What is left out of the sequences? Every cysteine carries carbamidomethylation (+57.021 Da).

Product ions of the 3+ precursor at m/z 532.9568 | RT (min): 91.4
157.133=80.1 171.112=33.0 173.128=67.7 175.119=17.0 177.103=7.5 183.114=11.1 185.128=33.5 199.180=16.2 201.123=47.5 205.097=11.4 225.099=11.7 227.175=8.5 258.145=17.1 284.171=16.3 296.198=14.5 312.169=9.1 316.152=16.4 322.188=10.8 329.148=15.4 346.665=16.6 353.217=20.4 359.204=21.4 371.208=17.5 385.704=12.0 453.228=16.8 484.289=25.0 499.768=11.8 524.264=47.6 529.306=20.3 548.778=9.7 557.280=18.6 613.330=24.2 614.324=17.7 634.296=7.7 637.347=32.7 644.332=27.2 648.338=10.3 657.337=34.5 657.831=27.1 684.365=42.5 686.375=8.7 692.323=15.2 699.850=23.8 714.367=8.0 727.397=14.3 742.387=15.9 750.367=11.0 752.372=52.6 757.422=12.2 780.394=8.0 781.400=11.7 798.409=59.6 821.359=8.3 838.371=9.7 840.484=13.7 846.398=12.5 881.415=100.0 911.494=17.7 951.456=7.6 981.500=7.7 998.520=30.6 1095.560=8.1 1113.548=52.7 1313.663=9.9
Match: LGLSLDSLNAELSHK (secure, 99%)
Modifications: none
Formula: C69H117N19O24
Calculated mass: 1595.8519 Da
Cleavages seen: 12 of 14
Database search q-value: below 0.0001
Measured neutral mass: 1595.849 Da
Order not fixed by the main ion series: S4-L5, H14-K15
Marked peaks:
ion	m/z
b2	171.112
y3-H2O²⁺	177.103
internal-GLS	258.145
y2	284.171
internal-SLD	316.152
b4-H2O	353.217
y3	371.208
y4	484.289
y9²⁺	499.768
y10²⁺	557.280
y5	613.330
y12-H2O²⁺	648.338
y12²⁺	657.337
y6	684.365
b7	686.375
y14²⁺	742.387
y7-H2O	780.394
y7	798.409
y8	911.494
y9-NH3	981.500
y9	998.520
b11-H2O	1095.560
y10	1113.548
y12	1313.663

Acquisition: Source species: Cricetulus griseus. Sample details: strain: CHO-K1 (monoclonal antibody producing); material: cells; medium: SFM-II; treatment: 37 °C (no shift). Digestion enzyme: trypsin. Fragmentation by HCD; spectra measured on Orbitrap Eclipse.